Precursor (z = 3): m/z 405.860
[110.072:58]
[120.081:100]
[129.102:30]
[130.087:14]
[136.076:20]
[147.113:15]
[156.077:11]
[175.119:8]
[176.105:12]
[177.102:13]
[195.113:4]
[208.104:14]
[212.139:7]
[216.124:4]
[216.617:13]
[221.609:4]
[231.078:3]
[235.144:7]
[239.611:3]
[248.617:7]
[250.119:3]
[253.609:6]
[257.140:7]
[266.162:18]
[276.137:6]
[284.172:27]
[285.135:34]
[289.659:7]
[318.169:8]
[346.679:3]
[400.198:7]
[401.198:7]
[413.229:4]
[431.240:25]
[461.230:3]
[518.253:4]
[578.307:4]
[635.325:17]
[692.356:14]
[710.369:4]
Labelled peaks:
- 147.11: y1
- 284.17: y2
- 431.24: y3
- 216.12: y3++
- 578.31: y4
- 289.66: y4++
- 635.33: y5
- 318.17: y5++
- 692.36: y6
- 346.68: y6++
- 276.14: b2
- 129.10: y1-H2O
- 130.09: y1-NH3
- 266.16: y2-H2O
- 413.23: y3-H2O
- 212.14: b2-CH4SO
- 253.61: b4-H2O++
- 257.14: internal FH-CO
- 285.14: internal FH
- 110.07: immonium H
- 120.08: immonium F
ID: KM(ox)M(ox)TGGFFHK, 0.99
PTMs: oxidation on M2 and oxidation on M3
Chemical formula: C54H82N14O14S2
Explained intensity: 73%
Bonds covered: 7 of 9
Source protein: 4-aminobutyrate aminotransferase, mitochondrial (ABAT, P80404)
Residues: 358-367
Taxon: Homo sapiens

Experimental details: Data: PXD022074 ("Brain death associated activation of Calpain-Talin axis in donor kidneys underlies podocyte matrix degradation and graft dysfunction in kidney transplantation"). Organism: Homo sapiens. Biopsies homogenised in RIPA with inhibitors; pools of five per outcome separated by SDS-PAGE, lanes cut into horizontal slices, in-gel reduction, alkylation and trypsin digestion; nano-UHPLC-MS/MS on Q Exactive HF, label-free. Recorded for this sample: run type: fraction series; material: kidney cortex biopsy, pooled; fraction: gel slice 13. Protease used: trypsin. MS/MS acquired on Q Exactive HF.